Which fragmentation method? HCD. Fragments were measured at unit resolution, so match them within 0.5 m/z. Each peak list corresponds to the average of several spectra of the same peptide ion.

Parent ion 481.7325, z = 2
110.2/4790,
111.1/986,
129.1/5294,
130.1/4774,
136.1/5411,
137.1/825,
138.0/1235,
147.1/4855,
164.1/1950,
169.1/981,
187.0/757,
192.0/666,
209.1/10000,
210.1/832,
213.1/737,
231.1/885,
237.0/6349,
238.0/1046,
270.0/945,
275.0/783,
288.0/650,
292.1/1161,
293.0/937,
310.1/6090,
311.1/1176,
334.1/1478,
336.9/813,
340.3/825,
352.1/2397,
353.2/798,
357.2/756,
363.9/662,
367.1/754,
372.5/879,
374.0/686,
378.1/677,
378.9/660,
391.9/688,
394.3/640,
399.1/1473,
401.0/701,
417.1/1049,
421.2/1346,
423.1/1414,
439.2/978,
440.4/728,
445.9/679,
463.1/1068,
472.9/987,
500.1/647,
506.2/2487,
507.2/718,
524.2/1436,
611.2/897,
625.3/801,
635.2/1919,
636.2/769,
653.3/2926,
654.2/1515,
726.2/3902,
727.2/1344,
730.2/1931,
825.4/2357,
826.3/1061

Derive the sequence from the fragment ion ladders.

Precursor m/z = 481.7325, charge = 2+, neutral mass = 961.450 Da.

Here is the y series, read from the C-terminus and starting from water plus a proton (19.018):
y1 147.1: +128.1 = K/Q
y2 310.1: +163.0 = Y
y3 439.2: +129.1 = E
y5 611.2: +172.0 = possibly A + T, or D + G (order not shown)
y6 726.2: +115.0 = D
y7 825.4: +99.2 = V
From the final y ion to the full peptide (MH+): 137.1 = H

Reading the b ions from the N-terminus, with a proton (1.007) as the start:
b2 237.0: +236.0 = possibly H + V (order not shown)
b3 352.1: +115.1 = D
b4 423.1: +71.0 = A
b5 524.2: +101.1 = T
b6 653.3: +129.1 = E
(MH+ - H2O) less the final b ion: 291.1 = possibly K/Q + Y (order not shown)

Matched to HVDATEYK, 961.451 Da calc. The mass differences alone cannot distinguish K from Q.

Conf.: 99%
Ion assignments:
129.1 y1-H2O
136.1 Y immonium
147.1 y1
209.1 a2
237.0 b2
292.1 y2-H2O
310.1 y2
334.1 b3-H2O
352.1 b3
353.2 b3 13C
363.9 y6++
421.2 y3-H2O
423.1 b4
439.2 y3
472.9 precursor-H2O++
506.2 b5-H2O
507.2 b5-H2O 13C
524.2 b5
611.2 y5
625.3 a6
635.2 b6-H2O
653.3 b6
654.2 b6 13C
726.2 y6
727.2 y6 13C
825.4 y7
826.3 y7 13C